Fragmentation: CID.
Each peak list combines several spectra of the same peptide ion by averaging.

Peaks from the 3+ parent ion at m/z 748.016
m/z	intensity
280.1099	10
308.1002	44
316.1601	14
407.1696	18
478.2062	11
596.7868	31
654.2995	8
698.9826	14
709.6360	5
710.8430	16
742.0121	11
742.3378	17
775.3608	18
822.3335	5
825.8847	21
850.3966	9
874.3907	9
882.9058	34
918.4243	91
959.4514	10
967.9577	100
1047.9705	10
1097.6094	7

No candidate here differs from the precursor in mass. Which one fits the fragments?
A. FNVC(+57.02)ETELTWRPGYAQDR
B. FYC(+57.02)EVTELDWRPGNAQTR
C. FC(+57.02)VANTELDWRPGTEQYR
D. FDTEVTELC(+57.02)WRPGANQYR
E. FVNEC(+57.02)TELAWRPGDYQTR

The answer is C. The b and y ions that match come to 1 for A, 1 for B, 14 for C, 6 for D and 1 for E.

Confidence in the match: 99%
Peak annotations: y7 at 850.3966; y9++ +WR at 596.7868; y10++ +D at 654.2995; y11++ +L at 710.8430; y12++ +E at 775.3608; y13++ +T at 825.8847; y14++ +N at 882.9058; y15++ +A at 918.4243; y16++ +V at 967.9577; y17++ +C(+57.02) at 1047.9705; y17+++ at 698.9826; b2 +FC(+57.02) at 308.1002; b3 +V at 407.1696; b4 +A at 478.2062; b7 +NTE at 822.3335; y14-NH3++ at 874.3907; y16-NH3++ at 959.4514; a2 at 280.1099; precursor-NH3+++ at 742.3378